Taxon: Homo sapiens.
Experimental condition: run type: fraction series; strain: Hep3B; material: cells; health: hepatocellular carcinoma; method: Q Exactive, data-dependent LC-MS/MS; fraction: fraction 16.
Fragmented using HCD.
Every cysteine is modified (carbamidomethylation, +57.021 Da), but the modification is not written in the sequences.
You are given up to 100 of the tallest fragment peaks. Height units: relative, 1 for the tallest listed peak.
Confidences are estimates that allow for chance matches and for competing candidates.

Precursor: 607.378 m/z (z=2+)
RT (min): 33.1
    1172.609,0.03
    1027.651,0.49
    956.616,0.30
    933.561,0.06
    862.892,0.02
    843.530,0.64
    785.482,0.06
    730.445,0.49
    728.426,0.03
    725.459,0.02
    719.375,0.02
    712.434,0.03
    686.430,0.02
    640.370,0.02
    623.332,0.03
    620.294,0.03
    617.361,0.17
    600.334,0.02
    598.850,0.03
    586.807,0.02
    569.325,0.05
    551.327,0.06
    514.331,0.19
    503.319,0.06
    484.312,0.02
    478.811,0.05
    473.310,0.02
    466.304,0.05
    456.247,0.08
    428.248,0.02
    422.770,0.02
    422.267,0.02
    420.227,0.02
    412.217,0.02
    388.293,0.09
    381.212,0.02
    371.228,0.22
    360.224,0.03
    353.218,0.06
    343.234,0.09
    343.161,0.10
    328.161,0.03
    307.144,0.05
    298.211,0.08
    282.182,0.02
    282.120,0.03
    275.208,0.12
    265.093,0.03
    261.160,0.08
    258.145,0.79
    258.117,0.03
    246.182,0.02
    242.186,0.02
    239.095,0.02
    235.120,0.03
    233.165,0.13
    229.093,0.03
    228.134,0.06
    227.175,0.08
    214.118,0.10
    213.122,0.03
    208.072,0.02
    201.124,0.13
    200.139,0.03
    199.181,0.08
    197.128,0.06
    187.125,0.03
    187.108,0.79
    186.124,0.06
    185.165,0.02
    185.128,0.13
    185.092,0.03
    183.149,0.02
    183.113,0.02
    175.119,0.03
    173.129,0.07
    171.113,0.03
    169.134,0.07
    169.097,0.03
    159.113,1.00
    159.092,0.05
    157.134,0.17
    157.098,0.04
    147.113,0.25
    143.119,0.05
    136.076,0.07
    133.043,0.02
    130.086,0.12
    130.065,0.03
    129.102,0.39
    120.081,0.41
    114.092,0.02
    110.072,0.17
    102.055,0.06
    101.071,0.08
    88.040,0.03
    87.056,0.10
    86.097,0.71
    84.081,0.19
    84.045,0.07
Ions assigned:
84.08 → immonium K-NH3
86.10 → immonium L/I
87.06 → immonium N
88.04 → immonium D
129.10 → y1-H2O
130.09 → y1-NH3
143.12 → VA-CO internal
147.11 → y1
157.13 → AL-CO internal
159.11 → a2
169.10 → b2-H2O
171.11 → VA internal
185.13 → AL internal
187.11 → b2
199.18 → LL-CO internal
200.14 → LN-CO internal
227.18 → LL internal
228.13 → LN internal
242.19 → LK internal
258.15 → b3
275.21 → y2
298.21 → ALL internal
343.16 → LND internal
343.23 → a4
353.22 → b4-H2O
371.23 → b4
388.29 → y3
422.27 → y7++
422.77 → y7++ isotope
456.25 → LLND internal
466.30 → b5-H2O
478.81 → y8++
484.31 → b5
503.32 → y4
514.33 → y9++
600.33 → y5-NH3
617.36 → y5
712.43 → y6-H2O
730.45 → y6
843.53 → y7
956.62 → y8
1027.65 → y9
Assignment: SVALLLNDLKK (very strong)
Formula: C55H100N14O16 | Calculated monoisotopic mass: 1212.7442 Da | Bonds covered: 9 of 10 | Organism: Homo sapiens | Precursor neutral mass: 1212.741 Da